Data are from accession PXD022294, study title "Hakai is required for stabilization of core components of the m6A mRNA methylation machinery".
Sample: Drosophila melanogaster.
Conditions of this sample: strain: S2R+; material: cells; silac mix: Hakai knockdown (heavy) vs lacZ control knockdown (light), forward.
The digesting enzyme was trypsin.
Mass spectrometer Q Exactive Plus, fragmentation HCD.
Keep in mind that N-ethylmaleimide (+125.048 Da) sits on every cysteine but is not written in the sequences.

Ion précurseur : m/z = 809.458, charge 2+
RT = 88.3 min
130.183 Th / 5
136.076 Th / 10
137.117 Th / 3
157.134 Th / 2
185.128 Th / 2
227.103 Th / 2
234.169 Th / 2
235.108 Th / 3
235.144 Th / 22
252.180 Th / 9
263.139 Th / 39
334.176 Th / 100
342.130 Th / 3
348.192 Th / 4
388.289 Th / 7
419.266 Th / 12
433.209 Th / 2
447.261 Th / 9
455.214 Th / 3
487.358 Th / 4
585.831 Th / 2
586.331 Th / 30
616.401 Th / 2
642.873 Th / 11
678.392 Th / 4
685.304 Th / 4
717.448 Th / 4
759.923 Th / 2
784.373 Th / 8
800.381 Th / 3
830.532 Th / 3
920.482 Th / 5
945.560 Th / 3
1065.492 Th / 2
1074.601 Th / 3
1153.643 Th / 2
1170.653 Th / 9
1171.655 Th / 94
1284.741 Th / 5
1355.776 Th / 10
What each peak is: 252.180 = y2; 388.289 = y3; 487.358 = y4; 616.401 = y5; 717.448 = y6; 830.532 = y7; 945.560 = y8; 1074.601 = y9; 1171.655 = y10; 586.331 = y10++; 1284.741 = y11; 642.873 = y11++; 1355.776 = y12; 678.392 = y12++; 759.923 = y13++; 263.139 = b2; 334.176 = b3; 447.261 = b4; 137.117 = y1-H2O; 234.169 = y2-H2O; 1153.643 = y10-H2O; 235.144 = a2; 419.266 = a4; 157.134 = internal AL-CO; 185.128 = internal AL; 227.103 = internal PE; 235.108 = internal YA; 342.130 = internal PED; 348.192 = internal YAL; 455.214 = internal LPED; 685.304 = internal PEDITE; 136.076 = immonium Y
Rank 1: VYALPEDITEVK(+8)PK(+8)
Posterior probability: 0.99
Could also be: nothing close
Modified residues: a heavy SILAC label on K12 and a heavy SILAC label on K14 | Intensity explained: 92% | Bond coverage: 12 of 13 | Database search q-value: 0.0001 | Residues whose order the peaks leave open: P13-K14